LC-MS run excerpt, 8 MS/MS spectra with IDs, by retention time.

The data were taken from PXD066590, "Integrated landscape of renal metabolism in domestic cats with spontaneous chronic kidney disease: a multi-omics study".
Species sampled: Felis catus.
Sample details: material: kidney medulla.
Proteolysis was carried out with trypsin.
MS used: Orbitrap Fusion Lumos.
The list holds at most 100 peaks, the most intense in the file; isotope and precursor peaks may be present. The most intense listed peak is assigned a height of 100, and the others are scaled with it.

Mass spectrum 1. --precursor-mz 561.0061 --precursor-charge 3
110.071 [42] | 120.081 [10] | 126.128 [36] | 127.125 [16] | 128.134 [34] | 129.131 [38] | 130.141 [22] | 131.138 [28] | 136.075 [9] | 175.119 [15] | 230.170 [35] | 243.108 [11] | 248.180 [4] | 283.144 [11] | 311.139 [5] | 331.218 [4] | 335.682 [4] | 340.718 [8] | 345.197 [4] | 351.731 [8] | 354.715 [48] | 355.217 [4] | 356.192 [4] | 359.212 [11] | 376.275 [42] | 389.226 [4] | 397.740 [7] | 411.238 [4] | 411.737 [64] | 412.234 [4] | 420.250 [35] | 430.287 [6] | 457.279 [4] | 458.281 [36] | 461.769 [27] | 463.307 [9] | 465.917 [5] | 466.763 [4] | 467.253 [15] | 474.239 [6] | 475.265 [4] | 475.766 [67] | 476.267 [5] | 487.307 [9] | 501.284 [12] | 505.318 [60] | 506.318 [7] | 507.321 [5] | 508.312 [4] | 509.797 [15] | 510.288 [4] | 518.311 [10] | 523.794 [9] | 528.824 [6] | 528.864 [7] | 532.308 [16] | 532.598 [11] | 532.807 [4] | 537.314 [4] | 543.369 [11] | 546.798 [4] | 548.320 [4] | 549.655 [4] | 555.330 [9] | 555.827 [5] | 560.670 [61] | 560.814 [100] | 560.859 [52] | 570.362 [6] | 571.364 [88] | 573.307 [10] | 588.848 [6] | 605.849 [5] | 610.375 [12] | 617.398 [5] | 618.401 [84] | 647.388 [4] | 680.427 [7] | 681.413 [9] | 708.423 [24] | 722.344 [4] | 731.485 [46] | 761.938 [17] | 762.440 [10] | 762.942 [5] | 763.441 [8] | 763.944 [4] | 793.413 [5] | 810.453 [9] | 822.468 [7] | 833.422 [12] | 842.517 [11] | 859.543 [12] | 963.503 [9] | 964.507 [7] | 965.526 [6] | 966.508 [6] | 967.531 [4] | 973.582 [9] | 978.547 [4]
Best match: [TMT6plex]-EVIHNQLLEK[TMT6plex] (confidence 0.99)
Theoretical neutral mass: 1679.9976 Da; Bond coverage: 9 of 9
Identified fragments: 110.071 (immonium H); 126.128 (reporter ion); 127.125 (reporter ion); 128.134 (reporter ion); 129.131 (reporter ion); 130.141 (reporter ion); 131.138 (reporter ion); 230.170 (tag ion); 243.108 (internal NQ); 331.218 (a1); 354.715 (b4++); 355.217 (b4++ isotope); 356.192 (internal NQL); 359.212 (b1); 376.275 (y1); 411.737 (b5++); 412.234 (b5++ isotope); 430.287 (a2); 458.281 (b2); 466.763 (b6-H2O++); 467.253 (b6-NH3++); 475.766 (b6++); 476.267 (b6++ isotope); 487.307 (y2-H2O); 505.318 (y2); 506.318 (y2 isotope); 507.321 (y2 2nd isotope); 523.794 (b7-NH3++); 532.308 (b7++); 532.807 (b7++ isotope); 543.369 (a3); 555.330 (prec-NH3+++); 571.364 (b3); 588.848 (b8++); 618.401 (y3); 680.427 (a4); 708.423 (b4); 731.485 (y4); 822.468 (b5); 842.517 (y5-NH3); 859.543 (y5); 973.582 (y6)

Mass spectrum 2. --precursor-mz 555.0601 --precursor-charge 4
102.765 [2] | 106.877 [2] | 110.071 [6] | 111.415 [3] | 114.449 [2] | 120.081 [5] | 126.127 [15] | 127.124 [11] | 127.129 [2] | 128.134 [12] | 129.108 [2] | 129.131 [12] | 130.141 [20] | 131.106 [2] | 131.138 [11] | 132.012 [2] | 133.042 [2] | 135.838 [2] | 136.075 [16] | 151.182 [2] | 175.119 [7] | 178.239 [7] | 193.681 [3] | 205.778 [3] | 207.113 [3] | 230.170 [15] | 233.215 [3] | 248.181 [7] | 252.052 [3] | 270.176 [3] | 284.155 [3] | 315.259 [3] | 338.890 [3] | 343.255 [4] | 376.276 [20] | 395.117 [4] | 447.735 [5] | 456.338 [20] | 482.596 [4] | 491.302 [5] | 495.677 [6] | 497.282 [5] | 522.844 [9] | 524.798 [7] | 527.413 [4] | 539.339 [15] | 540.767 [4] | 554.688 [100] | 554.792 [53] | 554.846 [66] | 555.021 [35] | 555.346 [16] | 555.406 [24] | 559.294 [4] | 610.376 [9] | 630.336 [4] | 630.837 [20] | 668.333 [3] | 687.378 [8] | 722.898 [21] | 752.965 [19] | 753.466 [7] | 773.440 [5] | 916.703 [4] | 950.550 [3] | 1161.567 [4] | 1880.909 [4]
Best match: [TMT6plex]-ETAC[Carbamidomethyl]K[TMT6plex]PDIAYAYK[TMT6plex] (confidence 0.99)
Theoretical neutral mass: 2216.2120 Da; Bond coverage: 7 of 12; Protein's organism: Felis catus
Identified fragments: 126.127 (reporter ion); 127.124 (reporter ion); 127.129 (reporter ion); 128.134 (reporter ion); 129.131 (reporter ion); 130.141 (reporter ion); 131.138 (reporter ion); 133.042 (immonium C(cam)); 136.075 (immonium Y); 230.170 (tag ion); 270.176 (y2++); 376.276 (y1); 524.798 (b5++); 539.339 (y2); 610.376 (y3); 630.837 (b7++); 687.378 (b8++); 722.898 (b9++); 773.440 (y4)

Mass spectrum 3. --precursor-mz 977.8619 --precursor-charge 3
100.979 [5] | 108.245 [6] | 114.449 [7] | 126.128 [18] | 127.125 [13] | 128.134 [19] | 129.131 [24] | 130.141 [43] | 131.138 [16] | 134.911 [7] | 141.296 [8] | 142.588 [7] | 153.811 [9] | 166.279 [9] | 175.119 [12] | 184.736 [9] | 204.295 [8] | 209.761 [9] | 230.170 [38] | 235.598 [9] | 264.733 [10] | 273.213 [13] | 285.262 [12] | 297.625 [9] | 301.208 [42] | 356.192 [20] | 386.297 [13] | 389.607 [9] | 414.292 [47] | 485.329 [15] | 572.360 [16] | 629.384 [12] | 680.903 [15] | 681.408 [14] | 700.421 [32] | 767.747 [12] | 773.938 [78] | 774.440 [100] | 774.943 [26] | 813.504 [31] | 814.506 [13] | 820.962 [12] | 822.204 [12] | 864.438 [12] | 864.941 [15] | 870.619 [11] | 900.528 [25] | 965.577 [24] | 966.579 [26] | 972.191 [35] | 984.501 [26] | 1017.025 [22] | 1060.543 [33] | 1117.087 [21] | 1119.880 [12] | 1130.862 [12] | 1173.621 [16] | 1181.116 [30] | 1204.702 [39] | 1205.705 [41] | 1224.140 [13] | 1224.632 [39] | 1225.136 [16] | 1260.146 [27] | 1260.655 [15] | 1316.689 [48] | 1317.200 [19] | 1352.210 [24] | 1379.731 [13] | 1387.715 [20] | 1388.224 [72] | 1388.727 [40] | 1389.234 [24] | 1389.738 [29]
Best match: [TMT6plex]-ALASGALSPSGEDGERPAAPPLATLPTR (confidence 0.90)
Theoretical neutral mass: 2930.5664 Da; Bond coverage: 13 of 27; Protein's organism: Felis catus
Identified fragments: 126.128 (reporter ion); 127.125 (reporter ion); 128.134 (reporter ion); 129.131 (reporter ion); 130.141 (reporter ion); 131.138 (reporter ion); 175.119 (y1); 230.170 (tag ion); 273.213 (a1); 301.208 (b1); 356.192 (y3-NH3); 386.297 (a2); 414.292 (b2); 485.329 (b3); 572.360 (b4); 629.384 (b5); 680.903 (y13++); 681.408 (y13++ isotope); 700.421 (b6); 773.938 (y15++); 774.440 (y15++ isotope); 774.943 (y15++ 2nd isotope); 813.504 (b7); 814.506 (b7 isotope); 864.438 (b16++); 864.941 (b16++ isotope); 900.528 (b8); 965.577 (y9); 966.579 (y9 isotope); 972.191 (prec-NH3+++); 1204.702 (y12); 1205.705 (y12 isotope); 1224.140 (y25++)

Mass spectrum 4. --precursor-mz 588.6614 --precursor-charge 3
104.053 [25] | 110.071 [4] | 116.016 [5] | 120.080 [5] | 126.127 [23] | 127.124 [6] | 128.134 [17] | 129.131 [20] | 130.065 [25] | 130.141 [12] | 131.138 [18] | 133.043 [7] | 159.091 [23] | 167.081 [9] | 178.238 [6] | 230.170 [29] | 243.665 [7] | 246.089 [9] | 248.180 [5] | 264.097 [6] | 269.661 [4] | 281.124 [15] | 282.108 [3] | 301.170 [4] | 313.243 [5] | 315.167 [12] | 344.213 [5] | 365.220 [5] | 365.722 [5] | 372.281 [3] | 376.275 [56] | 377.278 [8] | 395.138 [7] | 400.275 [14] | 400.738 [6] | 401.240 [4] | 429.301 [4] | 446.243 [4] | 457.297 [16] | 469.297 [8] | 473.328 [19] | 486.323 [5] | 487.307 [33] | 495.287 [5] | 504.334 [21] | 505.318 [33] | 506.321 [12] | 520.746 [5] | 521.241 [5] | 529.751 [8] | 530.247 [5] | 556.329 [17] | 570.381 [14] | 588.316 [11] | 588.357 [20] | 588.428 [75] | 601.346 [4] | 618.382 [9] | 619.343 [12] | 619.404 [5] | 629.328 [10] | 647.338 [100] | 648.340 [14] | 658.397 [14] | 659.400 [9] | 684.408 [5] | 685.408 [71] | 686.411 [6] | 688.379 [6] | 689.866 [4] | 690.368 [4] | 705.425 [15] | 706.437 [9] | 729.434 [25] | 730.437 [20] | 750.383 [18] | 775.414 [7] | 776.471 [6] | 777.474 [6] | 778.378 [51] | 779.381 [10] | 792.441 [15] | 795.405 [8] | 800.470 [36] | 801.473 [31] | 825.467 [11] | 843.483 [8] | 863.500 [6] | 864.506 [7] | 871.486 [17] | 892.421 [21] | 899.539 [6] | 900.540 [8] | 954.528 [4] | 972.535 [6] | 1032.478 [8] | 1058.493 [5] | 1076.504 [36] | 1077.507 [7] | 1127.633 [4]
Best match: [TMT6plex]-NILDWTSSNQK[TMT6plex] (confidence 0.99)
Theoretical neutral mass: 1762.9619 Da; Bond coverage: 9 of 10; Protein's organism: Felis catus
Identified fragments: 126.127 (reporter ion); 127.124 (reporter ion); 128.134 (reporter ion); 129.131 (reporter ion); 130.141 (reporter ion); 131.138 (reporter ion); 159.091 (immonium W); 230.170 (tag ion); 344.213 (b1); 376.275 (y1); 377.278 (y1 isotope); 429.301 (a2); 457.297 (b2); 486.323 (y2-H2O); 487.307 (y2-NH3); 504.334 (y2); 570.381 (b3); 601.346 (y3-NH3); 618.382 (y3); 685.408 (b4); 686.411 (b4 isotope); 688.379 (y4-NH3); 775.414 (y5-NH3); 792.441 (y5); 871.486 (b5); 954.528 (b6-H2O); 972.535 (b6)

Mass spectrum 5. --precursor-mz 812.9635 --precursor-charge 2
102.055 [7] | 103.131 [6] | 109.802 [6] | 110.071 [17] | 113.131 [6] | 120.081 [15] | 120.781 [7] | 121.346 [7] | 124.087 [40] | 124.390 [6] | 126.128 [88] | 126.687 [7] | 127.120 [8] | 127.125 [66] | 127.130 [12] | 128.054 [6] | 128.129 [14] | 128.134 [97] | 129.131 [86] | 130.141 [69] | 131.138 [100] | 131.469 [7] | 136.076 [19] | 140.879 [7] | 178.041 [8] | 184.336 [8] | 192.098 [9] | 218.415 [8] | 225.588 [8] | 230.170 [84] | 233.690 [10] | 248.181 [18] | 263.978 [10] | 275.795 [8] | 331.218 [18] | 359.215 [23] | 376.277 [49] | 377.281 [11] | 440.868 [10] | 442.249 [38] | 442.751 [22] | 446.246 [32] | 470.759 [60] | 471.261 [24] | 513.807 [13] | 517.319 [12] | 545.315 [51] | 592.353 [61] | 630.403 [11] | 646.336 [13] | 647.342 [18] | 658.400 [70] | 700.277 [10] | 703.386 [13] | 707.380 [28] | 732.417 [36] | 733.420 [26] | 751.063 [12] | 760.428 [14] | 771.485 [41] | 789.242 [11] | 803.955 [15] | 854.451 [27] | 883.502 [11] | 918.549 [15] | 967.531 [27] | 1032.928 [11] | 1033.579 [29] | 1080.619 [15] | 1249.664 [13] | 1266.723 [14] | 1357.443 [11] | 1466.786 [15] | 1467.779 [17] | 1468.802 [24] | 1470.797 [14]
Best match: [TMT6plex]-ESVLLFDSEK[TMT6plex] (confidence 0.99)
Theoretical neutral mass: 1623.9125 Da; Bond coverage: 8 of 9; Protein's organism: Felis catus
Identified fragments: 102.055 (immonium E); 120.081 (immonium F); 126.128 (reporter ion); 127.120 (reporter ion); 127.125 (reporter ion); 127.130 (reporter ion); 128.129 (reporter ion); 128.134 (reporter ion); 129.131 (reporter ion); 130.141 (reporter ion); 131.138 (reporter ion); 230.170 (tag ion); 331.218 (a1); 359.215 (b1); 376.277 (y1); 377.281 (y1 isotope); 446.246 (b2); 517.319 (a3); 545.315 (b3); 592.353 (y3); 630.403 (a4); 658.400 (b4); 707.380 (y4); 771.485 (b5); 803.955 (prec-H2O++); 854.451 (y5); 918.549 (b6); 967.531 (y6); 1033.579 (b7); 1080.619 (y7); 1249.664 (b9); 1266.723 (y9)

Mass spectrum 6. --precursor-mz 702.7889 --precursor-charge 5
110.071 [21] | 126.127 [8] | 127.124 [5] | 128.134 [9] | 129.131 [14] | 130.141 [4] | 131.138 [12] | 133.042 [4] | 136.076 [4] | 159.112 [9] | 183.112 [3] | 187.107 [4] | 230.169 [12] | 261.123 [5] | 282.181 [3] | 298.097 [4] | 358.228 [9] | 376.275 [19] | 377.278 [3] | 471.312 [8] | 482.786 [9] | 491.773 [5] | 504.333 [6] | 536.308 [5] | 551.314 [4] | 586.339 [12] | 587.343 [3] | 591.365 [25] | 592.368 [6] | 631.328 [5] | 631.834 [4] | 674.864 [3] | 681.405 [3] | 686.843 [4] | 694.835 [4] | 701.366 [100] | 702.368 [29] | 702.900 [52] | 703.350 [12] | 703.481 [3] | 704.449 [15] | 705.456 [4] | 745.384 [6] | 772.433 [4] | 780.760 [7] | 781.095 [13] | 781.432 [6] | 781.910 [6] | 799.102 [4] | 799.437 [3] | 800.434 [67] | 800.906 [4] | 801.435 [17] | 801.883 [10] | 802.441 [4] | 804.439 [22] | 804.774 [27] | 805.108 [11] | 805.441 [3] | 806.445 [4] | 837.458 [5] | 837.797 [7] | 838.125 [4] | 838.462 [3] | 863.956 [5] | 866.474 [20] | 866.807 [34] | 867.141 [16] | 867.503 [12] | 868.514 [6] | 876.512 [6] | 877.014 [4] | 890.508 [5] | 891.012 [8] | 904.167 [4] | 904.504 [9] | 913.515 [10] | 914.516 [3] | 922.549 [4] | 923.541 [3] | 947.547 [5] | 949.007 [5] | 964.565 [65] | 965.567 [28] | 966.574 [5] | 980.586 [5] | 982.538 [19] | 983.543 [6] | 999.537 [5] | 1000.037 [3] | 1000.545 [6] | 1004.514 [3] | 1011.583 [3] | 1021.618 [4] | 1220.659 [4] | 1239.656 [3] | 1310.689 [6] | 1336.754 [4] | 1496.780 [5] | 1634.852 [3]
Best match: [TMT6plex]-QIDDVLSVASVRPAVLQVEC[Carbamidomethyl]HPYLSQK[TMT6plex] (confidence 0.99)
Theoretical neutral mass: 3508.9118 Da; Bond coverage: 18 of 26; Protein's organism: Felis catus
Identified fragments: 110.071 (immonium H); 126.127 (reporter ion); 127.124 (reporter ion); 128.134 (reporter ion); 129.131 (reporter ion); 130.141 (reporter ion); 131.138 (reporter ion); 133.042 (immonium C(cam)); 136.076 (immonium Y); 159.112 (internal SV-CO); 187.107 (internal SV); 230.169 (tag ion); 261.123 (internal PY); 298.097 (internal C[Carbamidomethyl]H); 358.228 (b1); 376.275 (y1); 377.278 (y1 isotope); 471.312 (b2); 482.786 (y6++); 504.333 (y2); 551.314 (y7++); 586.339 (b3); 587.343 (b3 isotope); 591.365 (y3); 592.368 (y3 isotope); 631.328 (y8++); 631.834 (y8++ isotope); 686.843 (y9-H2O++); 704.449 (y4); 705.456 (y4 isotope); 745.384 (y10++); 780.760 (y18+++); 781.095 (y18+++ isotope); 781.432 (y18+++ 2nd isotope); 800.434 (b5); 800.906 (y11-NH3++); 801.435 (b5 isotope); 802.441 (b5 2nd isotope); 804.439 (y19+++); 804.774 (y19+++ isotope); 805.108 (y19+++ 2nd isotope); 805.441 (y19+++ 3rd isotope); 837.458 (y20+++); 837.797 (y20+++ isotope); 838.125 (y20+++ 2nd isotope); 838.462 (y20+++ 3rd isotope); 866.474 (y21+++); 866.807 (y21+++ isotope); 867.141 (y21+++ 2nd isotope); 890.508 (b15++); 891.012 (b15++ isotope); 904.167 (y22+++); 904.504 (y22+++ isotope); 913.515 (b6); 914.516 (b6 isotope); 947.547 (y6-NH3); 964.565 (y6); 965.567 (y6 isotope); 966.574 (y6 2nd isotope); 982.538 (b7-H2O); 983.543 (b7-H2O isotope); 999.537 (y15++); 1000.037 (y15++ isotope); 1000.545 (b7)

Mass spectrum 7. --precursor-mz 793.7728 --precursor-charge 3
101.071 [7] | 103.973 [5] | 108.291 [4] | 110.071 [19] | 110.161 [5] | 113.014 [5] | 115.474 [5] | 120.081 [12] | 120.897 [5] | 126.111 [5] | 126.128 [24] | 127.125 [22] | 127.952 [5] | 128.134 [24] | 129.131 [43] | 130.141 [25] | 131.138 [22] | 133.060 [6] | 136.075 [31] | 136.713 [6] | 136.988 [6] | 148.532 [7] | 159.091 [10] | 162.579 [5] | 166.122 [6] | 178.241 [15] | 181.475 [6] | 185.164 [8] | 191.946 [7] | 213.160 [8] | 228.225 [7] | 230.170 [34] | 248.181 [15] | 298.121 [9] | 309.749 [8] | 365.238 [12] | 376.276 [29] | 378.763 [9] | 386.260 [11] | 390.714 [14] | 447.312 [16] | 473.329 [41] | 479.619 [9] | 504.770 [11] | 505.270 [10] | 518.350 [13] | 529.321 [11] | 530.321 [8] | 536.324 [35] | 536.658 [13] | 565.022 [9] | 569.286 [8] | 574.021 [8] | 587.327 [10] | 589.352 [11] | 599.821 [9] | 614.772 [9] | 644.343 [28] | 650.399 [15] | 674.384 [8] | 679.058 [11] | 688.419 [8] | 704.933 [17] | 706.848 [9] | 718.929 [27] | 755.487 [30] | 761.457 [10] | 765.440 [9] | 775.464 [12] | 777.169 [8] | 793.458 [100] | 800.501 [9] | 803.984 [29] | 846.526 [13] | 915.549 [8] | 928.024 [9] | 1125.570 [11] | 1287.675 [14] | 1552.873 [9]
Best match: [TMT6plex]-ALDLLMESNAIVQSM[Oxidation]AAK[TMT6plex] (confidence 0.90)
Theoretical neutral mass: 2378.2955 Da; Bond coverage: 6 of 17; Protein's organism: Felis catus
Identified fragments: 101.071 (immonium Q); 126.128 (reporter ion); 127.125 (reporter ion); 128.134 (reporter ion); 129.131 (reporter ion); 130.141 (reporter ion); 131.138 (reporter ion); 230.170 (tag ion); 376.276 (y1); 447.312 (y2); 518.350 (y3); 529.321 (b3); 530.321 (b3 isotope); 688.419 (y5-CH4SO); 755.487 (b5); 915.549 (y7-CH4SO); 1287.675 (b10)

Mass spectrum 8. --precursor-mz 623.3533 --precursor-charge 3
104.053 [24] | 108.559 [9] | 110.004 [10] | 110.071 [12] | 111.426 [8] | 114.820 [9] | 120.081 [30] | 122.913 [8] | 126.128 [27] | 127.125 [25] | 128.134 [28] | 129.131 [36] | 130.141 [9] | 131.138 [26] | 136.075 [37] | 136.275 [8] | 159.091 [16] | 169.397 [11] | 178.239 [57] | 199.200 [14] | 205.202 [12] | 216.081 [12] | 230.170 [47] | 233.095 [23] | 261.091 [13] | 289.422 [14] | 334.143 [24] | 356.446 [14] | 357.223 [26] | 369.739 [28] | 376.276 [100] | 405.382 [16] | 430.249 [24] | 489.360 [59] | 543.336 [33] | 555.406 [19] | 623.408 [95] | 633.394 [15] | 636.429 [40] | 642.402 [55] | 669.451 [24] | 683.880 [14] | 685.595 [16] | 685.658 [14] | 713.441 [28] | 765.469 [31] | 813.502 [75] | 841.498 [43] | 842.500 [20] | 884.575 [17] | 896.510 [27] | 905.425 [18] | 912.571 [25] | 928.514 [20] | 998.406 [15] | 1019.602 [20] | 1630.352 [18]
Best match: [TMT6plex]-AELVAQMMEFIK[TMT6plex] (confidence 0.99)
Theoretical neutral mass: 1867.0353 Da; Bond coverage: 10 of 11; Protein's organism: Felis catus
Identified fragments: 104.053 (immonium M); 120.081 (immonium F); 126.128 (reporter ion); 127.125 (reporter ion); 128.134 (reporter ion); 129.131 (reporter ion); 130.141 (reporter ion); 131.138 (reporter ion); 230.170 (tag ion); 233.095 (internal ME-CO); 261.091 (internal ME); 376.276 (y1); 430.249 (b2); 489.360 (y2); 543.336 (b3); 636.429 (y3); 642.402 (b4); 713.441 (b5); 765.469 (y4); 813.502 (a6); 841.498 (b6); 842.500 (b6 isotope); 896.510 (y5)